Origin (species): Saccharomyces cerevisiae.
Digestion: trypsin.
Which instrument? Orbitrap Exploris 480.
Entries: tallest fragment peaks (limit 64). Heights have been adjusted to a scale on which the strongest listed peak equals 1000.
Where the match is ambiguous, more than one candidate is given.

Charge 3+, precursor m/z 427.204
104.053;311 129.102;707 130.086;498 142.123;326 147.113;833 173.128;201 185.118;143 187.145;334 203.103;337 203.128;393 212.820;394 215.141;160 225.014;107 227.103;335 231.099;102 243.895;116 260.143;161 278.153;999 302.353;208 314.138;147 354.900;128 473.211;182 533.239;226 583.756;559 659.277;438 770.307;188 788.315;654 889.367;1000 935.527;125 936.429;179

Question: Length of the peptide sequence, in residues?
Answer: Its length is 11 residues.

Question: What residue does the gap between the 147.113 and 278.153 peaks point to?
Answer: The difference is 131.040, which corresponds to methionine (M), residue mass 131.040.

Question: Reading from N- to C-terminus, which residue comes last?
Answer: Residue: lysine (K).

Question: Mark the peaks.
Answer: 147.113 is y1; 278.153 is y2; 936.429 is y8; 533.239 is y9²⁺; 583.756 is y10²⁺; 215.141 is b2; 129.102 is y1-H2O; 130.086 is y1-NH3; 260.143 is y2-H2O; 187.145 is a2; 473.211 is DRSN internal; 104.053 is M immonium

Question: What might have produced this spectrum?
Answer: ITEADRSNDMK
Reliability: 99%

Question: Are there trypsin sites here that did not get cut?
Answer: Yes: after R6 (1 in all).

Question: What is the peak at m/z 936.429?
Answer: m/z 936.429 is y8: the last 8 residues (ADRSNDMK), charge 1+.

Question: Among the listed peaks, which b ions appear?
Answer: b2.

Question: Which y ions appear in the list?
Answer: y1, y2, y8, y9 and y10.